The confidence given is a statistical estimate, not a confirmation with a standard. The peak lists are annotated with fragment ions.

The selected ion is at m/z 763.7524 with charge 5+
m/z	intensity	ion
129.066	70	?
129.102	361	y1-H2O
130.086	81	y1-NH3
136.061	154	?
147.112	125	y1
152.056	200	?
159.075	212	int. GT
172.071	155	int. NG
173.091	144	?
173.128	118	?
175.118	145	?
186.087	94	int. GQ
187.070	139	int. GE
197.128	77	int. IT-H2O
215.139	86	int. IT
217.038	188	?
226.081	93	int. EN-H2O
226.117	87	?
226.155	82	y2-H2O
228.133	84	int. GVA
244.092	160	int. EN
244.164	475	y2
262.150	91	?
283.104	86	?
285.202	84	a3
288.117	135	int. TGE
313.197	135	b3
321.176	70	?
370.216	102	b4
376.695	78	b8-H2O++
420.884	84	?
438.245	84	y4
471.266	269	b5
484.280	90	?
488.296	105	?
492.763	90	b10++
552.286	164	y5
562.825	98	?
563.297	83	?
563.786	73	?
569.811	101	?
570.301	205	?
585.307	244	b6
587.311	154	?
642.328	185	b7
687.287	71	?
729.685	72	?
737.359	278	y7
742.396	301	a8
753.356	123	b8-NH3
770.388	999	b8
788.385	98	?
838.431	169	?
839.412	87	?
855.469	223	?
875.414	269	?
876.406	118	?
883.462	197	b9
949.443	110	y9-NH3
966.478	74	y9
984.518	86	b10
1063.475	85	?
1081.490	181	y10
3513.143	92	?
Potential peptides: {"RGVGTNGQITGEENGVANGHVDQGSNGQDQTGQNGHPK": "probable, 90%"}
Modified residues: none; Formula: C151H240N56O61; Theoretical neutral mass: 3813.7399 Da; Mass error: -3.8 ppm; Bond coverage: 15 of 37; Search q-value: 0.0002; Order not shown by the fragments: R1-V3, G11-Q28, Q30-T31, G32-Q33, G35-H36

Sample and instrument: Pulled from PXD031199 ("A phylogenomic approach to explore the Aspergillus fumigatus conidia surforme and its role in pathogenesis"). Trypsin shaving of the conidial surface of four Aspergillus species (A. fumigatus, A. fischeri, A. oerlinghausenensis, A. lentulus) in resting and swollen (4 h germinated) conidia. The aim is to find surface proteins unique to A. fumigatus. Three biological replicates per species. Recorded for this sample: material: conidial surface peptides (trypsin shaving); medium: potato dextrose agar. Protease: trypsin. Measured on Q Exactive HF.